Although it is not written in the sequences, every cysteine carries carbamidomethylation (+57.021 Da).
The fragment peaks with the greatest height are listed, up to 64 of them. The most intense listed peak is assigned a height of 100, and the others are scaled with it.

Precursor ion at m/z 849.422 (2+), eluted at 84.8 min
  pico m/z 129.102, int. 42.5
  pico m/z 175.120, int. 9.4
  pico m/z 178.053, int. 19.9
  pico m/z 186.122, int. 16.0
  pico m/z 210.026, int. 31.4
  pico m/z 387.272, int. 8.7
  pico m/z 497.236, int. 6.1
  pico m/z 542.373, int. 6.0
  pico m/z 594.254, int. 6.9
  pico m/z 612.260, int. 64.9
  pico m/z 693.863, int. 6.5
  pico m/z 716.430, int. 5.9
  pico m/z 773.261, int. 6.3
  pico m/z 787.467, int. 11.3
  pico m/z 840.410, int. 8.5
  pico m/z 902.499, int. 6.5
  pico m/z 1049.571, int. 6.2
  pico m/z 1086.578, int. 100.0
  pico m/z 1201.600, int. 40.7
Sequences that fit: {"[Gln->pyro-Glu]-QAEGKDPSDATLDVIR": "99%"}
Intensity explained: 72% | Bond coverage: 8 of 15 | Protein: Aminoglycoside phosphotransferase domain-containing protein (PA4701, Q9HV96) | Neutral mass: 1696.829 Da
Matched peaks: 175.120 -> y1 | 387.272 -> y3 | 716.430 -> y6 | 787.467 -> y7 | 902.499 -> y8 | 1086.578 -> y10 | 1201.600 -> y11 | 693.863 -> y13²⁺ | 497.236 -> b5 | 612.260 -> b6 | 594.254 -> b6-H2O | 840.410 -> precursor-H2O²⁺ | 186.122 -> int. GK

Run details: Organism: Pseudomonas aeruginosa PAO1. Experimental condition: strain: PAO1; material: cell lysate; medium: iron-starvation medium. Protease used: trypsin. Mass spectrometer: Q Exactive.